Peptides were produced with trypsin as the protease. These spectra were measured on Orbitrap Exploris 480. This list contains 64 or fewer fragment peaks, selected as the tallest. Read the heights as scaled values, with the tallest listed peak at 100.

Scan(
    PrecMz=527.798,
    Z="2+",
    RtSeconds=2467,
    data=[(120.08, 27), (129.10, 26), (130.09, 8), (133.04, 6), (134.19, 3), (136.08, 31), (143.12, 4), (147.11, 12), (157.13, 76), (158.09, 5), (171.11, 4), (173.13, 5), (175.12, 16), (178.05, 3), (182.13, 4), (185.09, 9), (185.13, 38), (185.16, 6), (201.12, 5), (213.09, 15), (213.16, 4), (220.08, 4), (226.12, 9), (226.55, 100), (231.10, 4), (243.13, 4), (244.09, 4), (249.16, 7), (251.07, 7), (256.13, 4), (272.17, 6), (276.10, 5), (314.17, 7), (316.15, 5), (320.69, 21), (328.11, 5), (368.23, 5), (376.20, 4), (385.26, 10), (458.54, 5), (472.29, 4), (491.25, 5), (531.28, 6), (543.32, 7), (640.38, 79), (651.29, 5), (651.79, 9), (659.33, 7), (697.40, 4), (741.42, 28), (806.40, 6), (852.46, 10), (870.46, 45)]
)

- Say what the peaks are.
  175.12: y1
385.26: y3
472.29: y4
543.32: y5
272.17: y5^2
640.38: y6
320.69: y6^2
741.42: y7
870.46: y8
185.13: b2
314.17: b3
158.09: y1-NH3
368.23: y3-NH3
852.46: y8-H2O
157.13: a2
185.09: int(SP)
213.09: int(ET-H2O)
231.10: int(ET)
243.13: int(IE)
256.13: int(PAS)

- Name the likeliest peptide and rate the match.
  - AIETPASPIR: very strong

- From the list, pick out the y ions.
  y1, y3, y4, y5, y6, y7 and y8.

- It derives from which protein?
  Aminotransferase (CBS1_05355, A0ABX5QRW2), residues 9 to 18.

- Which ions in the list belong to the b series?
  b2 and b3.

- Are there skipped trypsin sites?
  The peptide contains none.